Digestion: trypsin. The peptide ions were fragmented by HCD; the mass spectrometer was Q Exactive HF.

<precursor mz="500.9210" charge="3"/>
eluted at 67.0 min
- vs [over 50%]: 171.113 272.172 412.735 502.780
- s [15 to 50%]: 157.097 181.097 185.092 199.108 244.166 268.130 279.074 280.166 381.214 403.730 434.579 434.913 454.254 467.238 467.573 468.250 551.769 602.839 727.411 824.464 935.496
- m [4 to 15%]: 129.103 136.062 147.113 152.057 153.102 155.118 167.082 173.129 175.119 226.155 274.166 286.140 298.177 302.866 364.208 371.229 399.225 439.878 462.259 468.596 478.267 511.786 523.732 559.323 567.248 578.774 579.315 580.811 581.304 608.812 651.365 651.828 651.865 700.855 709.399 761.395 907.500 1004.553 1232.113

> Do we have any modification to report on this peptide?
Yes, record phosphorylation on T6.

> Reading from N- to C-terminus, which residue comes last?
Lysine (K)

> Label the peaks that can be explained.
147.113 -> y1; 244.166 -> y2; 727.411 -> y6; 364.208 -> y6^2; 824.464 -> y7; 412.735 -> y7^2; 551.769 -> y9^2; 651.828 -> y11^2; 467.238 -> y12^3; 199.108 -> b2; 286.140 -> b3; 399.225 -> b4; 129.103 -> y1-H2O; 226.155 -> y2-H2O; 709.399 -> y6-H2O; 403.730 -> y7-H2O^2; 907.500 -> y8-H3PO4; 454.254 -> y8-H3PO4^2; 1004.553 -> y9-H3PO4; 502.780 -> y9-H3PO4^2; 559.323 -> y10-H3PO4^2; 602.839 -> y11-H3PO4^2; 651.365 -> y12-H3PO4^2; 181.097 -> b2-H2O; 268.130 -> b3-H2O; 381.214 -> b4-H2O; 478.267 -> b5-H2O; 579.315 -> b6-H3PO4; 171.113 -> a2; 371.229 -> a4; 157.097 -> internal PS-CO; 167.082 -> internal PS-H2O; 185.092 -> internal PS; 279.074 -> internal PT[Phospho]; 280.166 -> internal PSL-H2O; 298.177 -> internal PSL; 581.304 -> internal PPTRE; 467.573 -> y12^3 isotope; 651.865 -> y12-H3PO4^2 isotope

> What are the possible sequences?
TPSLPT[Phospho]PPTREPK (99%)